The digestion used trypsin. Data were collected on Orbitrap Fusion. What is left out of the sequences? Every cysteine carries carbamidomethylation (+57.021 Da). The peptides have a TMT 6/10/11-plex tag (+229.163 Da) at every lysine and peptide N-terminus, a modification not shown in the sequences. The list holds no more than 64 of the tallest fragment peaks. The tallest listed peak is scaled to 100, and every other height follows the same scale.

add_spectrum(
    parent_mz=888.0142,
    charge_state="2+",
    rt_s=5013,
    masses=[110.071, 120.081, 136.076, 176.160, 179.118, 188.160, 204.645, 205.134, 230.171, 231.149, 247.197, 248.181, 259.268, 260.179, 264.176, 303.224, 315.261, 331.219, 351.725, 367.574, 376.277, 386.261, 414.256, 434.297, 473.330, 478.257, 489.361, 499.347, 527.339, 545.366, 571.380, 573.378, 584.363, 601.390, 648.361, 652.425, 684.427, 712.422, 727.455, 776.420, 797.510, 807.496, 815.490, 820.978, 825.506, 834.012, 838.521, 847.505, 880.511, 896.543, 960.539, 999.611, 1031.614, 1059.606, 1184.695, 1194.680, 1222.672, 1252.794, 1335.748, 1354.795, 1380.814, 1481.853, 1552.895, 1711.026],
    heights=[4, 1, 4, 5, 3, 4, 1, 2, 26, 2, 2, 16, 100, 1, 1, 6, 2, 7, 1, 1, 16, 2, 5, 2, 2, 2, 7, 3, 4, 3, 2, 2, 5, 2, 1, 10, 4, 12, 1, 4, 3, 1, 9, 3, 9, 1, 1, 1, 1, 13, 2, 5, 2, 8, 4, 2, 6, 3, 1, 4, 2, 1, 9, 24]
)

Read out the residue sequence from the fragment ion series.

Neutral mass 1774.014 Da (precursor m/z 888.0142, 2+).

y ions in order from the C-terminus, measured from water plus a proton (19.018):
y1 376.277: +357.259 = K(+229.16)
y2 489.361: +113.084 = L/I
y3 652.425: +163.064 = Y
y4 815.490: +163.065 = Y
y6 999.611: +184.121 = a gap that may be A + L/I (this step gives no order)
y8 1184.695: +185.084 = a gap that may be A + N, or G + Q (this step gives no order)
End of the y ladder to MH+: 590.33 = a stretch of undetermined residues

b-ion ladder, read starting at the N-terminus, from a single proton (1.007):
b1 331.219: +330.212 = T with the terminal +229.16
b2 478.257: +147.038 = M(+15.99)
b4 648.361: +170.104 = a gap that may be A + V, or G + L/I (this step gives no order)
b5 776.420: +128.059 = Q
b7 960.539: +184.119 = a gap that may be A + L/I (this step gives no order)

b 478.257 plus y 1184.695 differs from the neutral mass plus two protons by 113.08 = L/I
b 648.361 plus y 1184.695 differs from the neutral mass plus two protons by 57.03 = G

From these steps alone: TM(ox)LGQ<gap 184.119>YYLK. Mass does not tell L from I, so L stands for either.

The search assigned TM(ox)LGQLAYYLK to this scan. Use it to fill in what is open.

The gap of 184.119 is LA, calculated 184.121.
Peptide mass: 1774.010 Da (calculated).

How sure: 0.99
Assigned peaks: 136.08 is imm Y | 230.17 is whole tag | 303.22 is a(1) | 331.22 is b(1) | 376.28 is y(1) | 414.26 is b(2)-CH4SO | 478.26 is b(2) | 489.36 is y(2) | 527.34 is b(3)-CH4SO | 584.36 is b(4)-CH4SO | 648.36 is b(4) | 652.43 is y(3) | 712.42 is b(5)-CH4SO | 776.42 is b(5) | 815.49 is y(4) | 825.51 is b(6)-CH4SO | 896.54 is b(7)-CH4SO | 960.54 is b(7) | 999.61 is y(6) | 1059.61 is b(8)-CH4SO | 1184.70 is y(8) | 1222.67 is b(9)-CH4SO | 1335.75 is b(10)-CH4SO | 1380.81 is y(10)-CH4SO